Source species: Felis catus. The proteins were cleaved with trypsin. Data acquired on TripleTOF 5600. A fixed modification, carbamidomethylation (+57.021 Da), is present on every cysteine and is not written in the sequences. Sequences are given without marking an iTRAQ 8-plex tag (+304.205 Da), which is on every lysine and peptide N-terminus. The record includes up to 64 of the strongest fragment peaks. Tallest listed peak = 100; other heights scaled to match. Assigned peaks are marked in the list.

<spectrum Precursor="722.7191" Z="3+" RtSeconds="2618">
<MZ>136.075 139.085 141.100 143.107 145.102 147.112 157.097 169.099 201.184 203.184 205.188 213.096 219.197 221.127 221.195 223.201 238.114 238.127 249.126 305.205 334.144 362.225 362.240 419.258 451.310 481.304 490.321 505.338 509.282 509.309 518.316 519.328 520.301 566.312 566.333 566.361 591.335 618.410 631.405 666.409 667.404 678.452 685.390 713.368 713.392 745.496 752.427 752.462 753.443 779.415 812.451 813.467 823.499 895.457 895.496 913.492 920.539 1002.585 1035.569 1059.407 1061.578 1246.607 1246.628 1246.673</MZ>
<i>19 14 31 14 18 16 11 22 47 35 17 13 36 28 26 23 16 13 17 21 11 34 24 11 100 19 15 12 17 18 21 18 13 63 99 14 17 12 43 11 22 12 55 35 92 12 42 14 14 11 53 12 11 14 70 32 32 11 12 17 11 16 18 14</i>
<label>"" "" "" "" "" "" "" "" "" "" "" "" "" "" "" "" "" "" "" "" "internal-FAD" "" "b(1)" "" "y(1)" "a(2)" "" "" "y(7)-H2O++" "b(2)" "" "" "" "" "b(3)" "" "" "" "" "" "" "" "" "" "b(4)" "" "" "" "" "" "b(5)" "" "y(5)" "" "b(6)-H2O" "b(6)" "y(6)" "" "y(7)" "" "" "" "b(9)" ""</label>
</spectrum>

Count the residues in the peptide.
Peptide length = 15 residues.

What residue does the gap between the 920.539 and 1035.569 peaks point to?
The residue mass of aspartate (D) is 115.027, which matches the gap of 115.030.

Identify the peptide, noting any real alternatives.
GFGFVTFADPASVDK, very high

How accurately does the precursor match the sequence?
A theoretical m/z of 722.7279 puts the error at -12.2 ppm.

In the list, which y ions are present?
y1, y5, y6 and y7.

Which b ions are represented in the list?
b1, b2, b3, b4, b5, b6 and b9.